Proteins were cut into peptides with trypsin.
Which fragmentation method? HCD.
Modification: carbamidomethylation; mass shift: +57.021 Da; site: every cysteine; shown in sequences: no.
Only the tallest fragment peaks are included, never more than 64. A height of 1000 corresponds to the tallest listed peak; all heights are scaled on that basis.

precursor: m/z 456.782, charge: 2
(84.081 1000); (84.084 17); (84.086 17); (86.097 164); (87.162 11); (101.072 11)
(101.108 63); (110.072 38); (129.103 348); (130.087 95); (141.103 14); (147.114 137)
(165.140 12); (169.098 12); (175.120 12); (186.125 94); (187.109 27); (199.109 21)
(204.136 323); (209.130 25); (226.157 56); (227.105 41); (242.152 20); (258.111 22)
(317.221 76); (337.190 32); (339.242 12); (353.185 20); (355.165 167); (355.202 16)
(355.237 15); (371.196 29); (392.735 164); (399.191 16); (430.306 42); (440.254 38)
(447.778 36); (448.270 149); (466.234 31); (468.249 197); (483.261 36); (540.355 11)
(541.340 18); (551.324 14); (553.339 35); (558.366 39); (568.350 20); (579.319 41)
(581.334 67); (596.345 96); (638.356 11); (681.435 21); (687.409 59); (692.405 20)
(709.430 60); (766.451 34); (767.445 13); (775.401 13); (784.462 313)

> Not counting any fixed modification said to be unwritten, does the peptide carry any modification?
Nope.

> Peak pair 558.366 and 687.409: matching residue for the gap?
The separation is 129.043, consistent with glutamate (E) at residue mass 129.043.

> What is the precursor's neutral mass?
911.549 Da, calculated as (m/z − 1.00728) × 2.

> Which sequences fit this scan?
KPEQLIGK [99%]

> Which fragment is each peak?
84.081 [immonium K-NH3], 86.097 [immonium L/I], 101.072 [immonium Q], 101.108 [a1], 129.103 [y1-H2O], 130.087 [y1-NH3], 147.114 [y1], 186.125 [y2-H2O], 187.109 [y2-NH3], 199.109 [int(PE-CO)], 204.136 [y2], 209.130 [b2-NH3], 226.157 [b2], 227.105 [int(PE)], 242.152 [int(QL)], 258.111 [int(EQ)], 317.221 [y3], 337.190 [b3-H2O], 353.185 [int(EQL-H2O)], 355.165 [int(PEQ)], 355.202 [b3], 355.237 [int(QLI)], 371.196 [int(EQL)], 392.735 [y7++], 430.306 [y4], 447.778 [precursor-H2O++], 448.270 [precursor-NH3++], 466.234 [b4-NH3], 468.249 [int(PEQL)], 483.261 [b4], 541.340 [y5-NH3], 558.366 [y5], 568.350 [a5], 579.319 [b5-NH3], 581.334 [int(PEQLI)], 596.345 [b5], 638.356 [int(PEQLIG)], 681.435 [a6], 687.409 [y6], 692.405 [b6-NH3], 709.430 [b6], 766.451 [b7], 784.462 [y7]

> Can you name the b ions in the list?
b2, b3, b4, b5, b6 and b7.

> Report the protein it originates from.
ATP phosphoribosyltransferase (HIS1, P00498), residues 113 to 120.

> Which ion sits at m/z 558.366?
m/z 558.366 is y5: the last 5 residues (QLIGK), charge 1+.